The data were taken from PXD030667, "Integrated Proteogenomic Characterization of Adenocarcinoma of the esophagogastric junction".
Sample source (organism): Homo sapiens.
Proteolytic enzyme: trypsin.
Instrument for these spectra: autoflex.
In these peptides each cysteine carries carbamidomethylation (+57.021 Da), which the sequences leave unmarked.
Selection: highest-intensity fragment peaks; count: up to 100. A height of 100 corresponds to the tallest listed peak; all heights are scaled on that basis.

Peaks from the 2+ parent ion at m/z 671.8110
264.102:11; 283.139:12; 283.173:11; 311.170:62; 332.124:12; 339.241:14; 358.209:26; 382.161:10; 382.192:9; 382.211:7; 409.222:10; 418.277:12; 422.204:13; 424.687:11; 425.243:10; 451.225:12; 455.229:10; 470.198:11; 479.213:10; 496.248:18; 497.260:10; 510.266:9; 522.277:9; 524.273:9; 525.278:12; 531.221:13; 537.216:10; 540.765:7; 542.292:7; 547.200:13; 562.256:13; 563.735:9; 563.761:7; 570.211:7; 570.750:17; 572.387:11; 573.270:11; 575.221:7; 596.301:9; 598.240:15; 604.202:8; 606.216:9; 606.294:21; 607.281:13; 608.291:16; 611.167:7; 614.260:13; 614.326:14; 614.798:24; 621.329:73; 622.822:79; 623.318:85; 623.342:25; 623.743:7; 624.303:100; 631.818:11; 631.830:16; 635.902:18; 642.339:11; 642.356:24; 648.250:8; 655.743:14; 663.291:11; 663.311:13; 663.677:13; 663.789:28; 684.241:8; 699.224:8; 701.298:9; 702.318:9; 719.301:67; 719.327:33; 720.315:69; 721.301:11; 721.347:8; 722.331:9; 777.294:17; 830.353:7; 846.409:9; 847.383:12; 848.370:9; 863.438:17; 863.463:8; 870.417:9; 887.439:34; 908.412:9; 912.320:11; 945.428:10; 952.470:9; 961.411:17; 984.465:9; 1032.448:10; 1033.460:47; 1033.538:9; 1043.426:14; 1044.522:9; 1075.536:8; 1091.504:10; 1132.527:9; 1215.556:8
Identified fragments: 358.209 -> y_4 | 719.301 -> y_7 +PPS(ph) | 847.383 -> y_8 +Q | 961.411 -> y_9 +N | 1032.448 -> y_10 +A | 311.170 -> b_3 +PNV | 382.211 -> b_4 +A | 496.248 -> b_5 +N | 624.303 -> b_6 +Q | 524.273 -> y_6-H3PO4 | 621.329 -> y_7-H3PO4 | 701.298 -> y_7-H2O | 830.353 -> y_8-NH3 | 863.438 -> y_9-H3PO4 | 1033.538 -> y_11-H3PO4 | 606.294 -> b_6-H2O | 607.281 -> b_6-NH3 | 887.439 -> b_9-H3PO4 | 283.173 -> a_3 | 622.822 -> prec-H3PO4++ | 663.291 -> prec-NH3++ | 623.318 -> prec-H3PO4++ 13C
Call: PNVANQPPS(ph)PGGK
Estimated confidence: 99%
Mods: phosphorylation on S9; Calculated monoisotopic mass: 1341.6078 Da; Error: -0.3 ppm; Intensity explained: 41%; Backbone bonds with an ion: 5 of 12; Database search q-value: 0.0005; Source protein: Afadin (AFDN, P55196); Protein positions: 1174-1186; Organism: Homo sapiens; Termini: one end was not made by the enzyme; Residues whose order the peaks leave open: P1-V3, P7-S9, P10-K13